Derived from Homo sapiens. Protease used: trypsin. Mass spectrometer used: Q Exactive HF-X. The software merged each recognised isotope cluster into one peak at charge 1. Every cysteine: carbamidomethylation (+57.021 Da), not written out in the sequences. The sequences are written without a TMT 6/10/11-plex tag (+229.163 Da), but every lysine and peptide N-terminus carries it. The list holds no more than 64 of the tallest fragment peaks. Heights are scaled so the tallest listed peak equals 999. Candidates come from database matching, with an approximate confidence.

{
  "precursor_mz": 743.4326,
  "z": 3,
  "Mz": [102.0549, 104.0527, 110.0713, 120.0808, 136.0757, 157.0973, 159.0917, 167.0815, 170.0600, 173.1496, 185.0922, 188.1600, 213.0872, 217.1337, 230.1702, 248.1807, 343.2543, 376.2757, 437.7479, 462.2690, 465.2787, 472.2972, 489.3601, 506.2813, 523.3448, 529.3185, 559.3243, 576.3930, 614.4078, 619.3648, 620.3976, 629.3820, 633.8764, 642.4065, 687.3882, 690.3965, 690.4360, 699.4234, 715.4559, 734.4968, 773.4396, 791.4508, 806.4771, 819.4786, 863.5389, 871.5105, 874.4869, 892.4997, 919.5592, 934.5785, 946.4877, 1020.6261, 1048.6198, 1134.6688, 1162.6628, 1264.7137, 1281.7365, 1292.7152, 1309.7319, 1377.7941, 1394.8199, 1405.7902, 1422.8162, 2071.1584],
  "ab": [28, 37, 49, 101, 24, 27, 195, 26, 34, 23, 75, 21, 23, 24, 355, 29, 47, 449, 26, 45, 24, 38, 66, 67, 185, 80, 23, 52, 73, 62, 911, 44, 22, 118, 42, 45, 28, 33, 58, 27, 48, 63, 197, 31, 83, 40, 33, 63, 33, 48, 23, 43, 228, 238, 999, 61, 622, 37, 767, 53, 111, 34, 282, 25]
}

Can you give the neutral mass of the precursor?
M = (m/z − 1.00728) × 3 = 2227.276 Da.

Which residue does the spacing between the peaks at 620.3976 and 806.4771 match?
The residue mass of tryptophan (W) is 186.0793, which matches the gap of 186.0795.

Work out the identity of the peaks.
102.0549 -> immonium E, 120.0808 -> immonium F, 159.0917 -> immonium W, 230.1702 -> cleaved tag, 376.2757 -> y1, 523.3448 -> y2, 620.3976 -> y3, 734.4968 -> b2, 806.4771 -> y4, 863.5389 -> b3, 919.5592 -> y5, 934.5785 -> b4, 1020.6261 -> a5, 1048.6198 -> b5, 1134.6688 -> a6, 1162.6628 -> b6, 1281.7365 -> a7, 1292.7152 -> b7-NH3, 1309.7319 -> b7, 1394.8199 -> a8, 1405.7902 -> b8-NH3, 1422.8162 -> b8

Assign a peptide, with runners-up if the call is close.
FKEANNFLWPFK
Posterior probability: 0.99